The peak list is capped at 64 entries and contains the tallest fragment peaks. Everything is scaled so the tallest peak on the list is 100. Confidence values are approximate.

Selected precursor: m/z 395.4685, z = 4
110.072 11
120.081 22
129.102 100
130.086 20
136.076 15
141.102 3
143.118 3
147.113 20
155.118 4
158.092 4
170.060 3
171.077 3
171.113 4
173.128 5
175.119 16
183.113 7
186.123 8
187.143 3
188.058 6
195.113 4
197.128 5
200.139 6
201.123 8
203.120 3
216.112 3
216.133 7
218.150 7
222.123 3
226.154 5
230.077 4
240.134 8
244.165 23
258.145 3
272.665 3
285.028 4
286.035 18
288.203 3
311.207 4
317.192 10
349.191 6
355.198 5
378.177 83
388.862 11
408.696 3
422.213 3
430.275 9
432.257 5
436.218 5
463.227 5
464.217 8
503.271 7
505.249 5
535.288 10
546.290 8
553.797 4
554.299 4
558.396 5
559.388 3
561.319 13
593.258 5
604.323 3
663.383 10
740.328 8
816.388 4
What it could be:
  SKIGSTDNIKYQPK 0.99
Modified residues: none
Calculated mass: 1577.8413 Da
Error: +2.3 ppm
Share of listed intensity explained: 38%
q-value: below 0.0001
What each peak is: 129.102 y1-H2O | 130.086 y1-NH3 | 136.076 imm. Y | 147.113 y1 | 216.133 b2 | 226.154 y2-H2O | 244.165 y2 | 311.207 b3-H2O | 355.198 y3-NH3 | 503.271 y8 2+ | 535.288 y4 | 553.797 y9 2+ | 554.299 y9 2+ M+1 | 604.323 b11 2+ | 663.383 y5
Likely also present: EKGKFEDMAK [z=3] - 218.150 y2 | 258.145 b2 | 349.191 y3 | 464.217 y4 | 593.258 y5 | 740.328 y6

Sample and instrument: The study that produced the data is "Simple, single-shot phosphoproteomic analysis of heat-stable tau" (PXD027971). The study's record names Macaca mulatta and Rattus norvegicus. Sample conditions: material: dorsolateral prefrontal cortex; time: 25.3 years of age; age group: aged; extract: heat-stable fraction, total lysate (unenriched). Proteins were digested with trypsin. Analysis was carried out on Q Exactive.